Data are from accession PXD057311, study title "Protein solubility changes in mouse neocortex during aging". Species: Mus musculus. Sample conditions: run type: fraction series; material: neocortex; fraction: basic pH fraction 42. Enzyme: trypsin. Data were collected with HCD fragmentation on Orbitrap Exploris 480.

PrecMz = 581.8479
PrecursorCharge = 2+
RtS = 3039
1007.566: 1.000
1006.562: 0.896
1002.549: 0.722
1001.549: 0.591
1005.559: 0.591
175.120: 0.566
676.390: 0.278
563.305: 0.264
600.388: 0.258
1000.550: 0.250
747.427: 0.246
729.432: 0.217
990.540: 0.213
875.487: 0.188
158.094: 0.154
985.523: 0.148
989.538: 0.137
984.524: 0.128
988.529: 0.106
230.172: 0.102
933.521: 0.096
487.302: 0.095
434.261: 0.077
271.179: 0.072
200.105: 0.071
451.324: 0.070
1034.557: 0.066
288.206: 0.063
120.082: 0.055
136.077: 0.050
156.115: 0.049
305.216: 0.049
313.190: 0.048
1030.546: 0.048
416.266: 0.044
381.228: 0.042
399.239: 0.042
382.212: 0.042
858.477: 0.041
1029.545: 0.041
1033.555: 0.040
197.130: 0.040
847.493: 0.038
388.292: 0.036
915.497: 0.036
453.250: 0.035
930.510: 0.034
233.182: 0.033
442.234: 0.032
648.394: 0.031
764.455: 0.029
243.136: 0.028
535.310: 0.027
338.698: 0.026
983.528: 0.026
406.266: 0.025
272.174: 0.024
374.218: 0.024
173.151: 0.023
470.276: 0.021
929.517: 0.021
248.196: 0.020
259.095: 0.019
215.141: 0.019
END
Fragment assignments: 175.120 y1, 288.206 y2, 416.266 y3, 487.302 y4, 600.388 y5, 729.432 y6, 434.261 b1, 563.305 b2, 676.390 b3, 747.427 b4, 875.487 b5, 158.094 y1-NH3, 271.179 y2-NH3, 399.239 y3-NH3, 470.276 y4-NH3, 406.266 a1, 535.310 a2, 648.394 a3, 847.493 a5, 313.190 internal LAQ, 442.234 internal ELAQ, 305.216 whole tag
Assignment: (tmtpro)-EELAQIR (0.75); else (tmtpro)-EELAQLR (0.20)
Leucine and isoleucine cannot be told apart here.
Observed mass: 1161.681 Da